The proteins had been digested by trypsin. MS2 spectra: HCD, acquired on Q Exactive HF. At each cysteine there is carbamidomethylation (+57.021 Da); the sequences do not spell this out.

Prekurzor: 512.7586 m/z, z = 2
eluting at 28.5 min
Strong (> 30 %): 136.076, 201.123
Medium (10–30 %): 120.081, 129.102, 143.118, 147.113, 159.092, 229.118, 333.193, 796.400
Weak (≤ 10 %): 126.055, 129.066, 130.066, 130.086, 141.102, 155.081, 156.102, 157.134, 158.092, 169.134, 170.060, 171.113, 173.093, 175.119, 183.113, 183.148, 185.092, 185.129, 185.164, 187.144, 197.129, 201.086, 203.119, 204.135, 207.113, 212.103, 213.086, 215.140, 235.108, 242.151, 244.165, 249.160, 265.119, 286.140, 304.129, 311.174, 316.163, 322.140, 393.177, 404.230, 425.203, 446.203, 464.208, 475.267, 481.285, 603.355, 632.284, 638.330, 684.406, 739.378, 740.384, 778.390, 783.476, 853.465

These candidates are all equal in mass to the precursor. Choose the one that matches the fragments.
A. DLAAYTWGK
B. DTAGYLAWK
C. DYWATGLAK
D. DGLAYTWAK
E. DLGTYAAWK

Select E (DLGTYAAWK). In terms of matched b and y ions, the counts are 4 for A, 3 for B, 1 for C, 4 for D and 9 for E.

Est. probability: 0.99
Ion assignments: 129.102 y1-H2O; 130.086 y1-NH3; 136.076 imm(Y); 143.118 internal LG-CO; 147.113 y1; 159.092 imm(W); 171.113 internal LG; 201.123 a2; 207.113 internal YA-CO; 229.118 b2; 235.108 internal YA; 265.119 internal TY; 286.140 b3; 304.129 internal GTY-H2O; 316.163 y2-NH3; 322.140 internal GTY; 333.193 y2; 393.177 internal GTYA; 404.230 y3; 475.267 y4; 638.330 y5; 739.378 y6; 778.390 y7-H2O; 796.400 y7